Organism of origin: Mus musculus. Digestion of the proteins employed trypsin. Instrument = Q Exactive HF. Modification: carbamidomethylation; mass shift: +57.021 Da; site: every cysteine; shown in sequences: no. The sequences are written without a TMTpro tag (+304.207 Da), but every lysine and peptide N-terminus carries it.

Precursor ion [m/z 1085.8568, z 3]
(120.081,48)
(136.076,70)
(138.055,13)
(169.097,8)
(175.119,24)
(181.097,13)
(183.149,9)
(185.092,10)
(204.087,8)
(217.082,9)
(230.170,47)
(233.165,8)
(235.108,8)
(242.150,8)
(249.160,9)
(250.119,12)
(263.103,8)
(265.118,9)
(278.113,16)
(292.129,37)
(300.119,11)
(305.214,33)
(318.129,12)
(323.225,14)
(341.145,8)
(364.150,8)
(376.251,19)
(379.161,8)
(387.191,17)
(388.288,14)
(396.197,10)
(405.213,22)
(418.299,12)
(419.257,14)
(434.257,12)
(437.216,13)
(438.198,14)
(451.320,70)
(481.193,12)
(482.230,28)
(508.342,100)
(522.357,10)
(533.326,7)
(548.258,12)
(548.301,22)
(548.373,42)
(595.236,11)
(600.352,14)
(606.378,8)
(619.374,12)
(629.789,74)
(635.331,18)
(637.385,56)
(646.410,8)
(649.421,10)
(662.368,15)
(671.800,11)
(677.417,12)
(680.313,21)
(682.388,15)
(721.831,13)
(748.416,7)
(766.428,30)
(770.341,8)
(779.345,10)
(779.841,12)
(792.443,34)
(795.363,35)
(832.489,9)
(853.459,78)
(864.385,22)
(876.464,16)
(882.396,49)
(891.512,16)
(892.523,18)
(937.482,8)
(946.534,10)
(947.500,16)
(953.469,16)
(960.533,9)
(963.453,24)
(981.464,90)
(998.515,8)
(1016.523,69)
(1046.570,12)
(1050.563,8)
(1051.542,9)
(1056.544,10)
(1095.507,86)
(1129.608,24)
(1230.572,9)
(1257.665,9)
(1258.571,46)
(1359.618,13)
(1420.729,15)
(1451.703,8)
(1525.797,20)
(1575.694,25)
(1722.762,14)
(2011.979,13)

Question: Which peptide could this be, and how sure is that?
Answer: NESCSVNYTTDFIYQLYSEEGK
How sure: secure, 99%
Could also be: n/a

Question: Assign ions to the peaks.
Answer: 451.320 -> y1, 508.342 -> y2, 637.385 -> y3, 766.428 -> y4, 853.459 -> y5, 1016.523 -> y6, 1129.608 -> y7, 1257.665 -> y8, 1420.729 -> y9, 419.257 -> b1, 548.301 -> b2, 635.331 -> b3, 795.363 -> b4, 882.396 -> b5, 981.464 -> b6, 1095.507 -> b7, 1258.571 -> b8, 1359.618 -> b9, 1575.694 -> b11, 1722.762 -> b12, 619.374 -> y3-H2O, 748.416 -> y4-H2O, 998.515 -> y6-H2O, 864.385 -> b5-H2O, 963.453 -> b6-H2O, 953.469 -> a6, 1230.572 -> a8, 217.082 -> int(ES), 235.108 -> int(DF-CO), 242.150 -> int(QL), 250.119 -> int(NY-CO), 263.103 -> int(DF), 265.118 -> int(YT), 278.113 -> int(NY), 292.129 -> int(YQ), 300.119 -> int(TTD-H2O), 318.129 -> int(TTD), 364.150 -> int(TDF), 379.161 -> int(NYT), 405.213 -> int(IYQ), 481.193 -> int(YTTD), 120.081 -> imm(F), 136.076 -> imm(Y), 305.214 -> intact tag

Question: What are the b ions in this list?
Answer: b1, b2, b3, b4, b5, b6, b7, b8, b9, b11 and b12.

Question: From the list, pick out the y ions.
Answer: y1, y2, y3, y4, y5, y6, y7, y8 and y9.

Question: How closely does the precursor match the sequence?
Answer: The m/z should be 1085.8598 in theory, so the error is -2.7 ppm.

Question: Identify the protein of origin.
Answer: ATP-dependent 6-phosphofructokinase, platelet type (Pfkp, Q9WUA3), residues 637 to 658.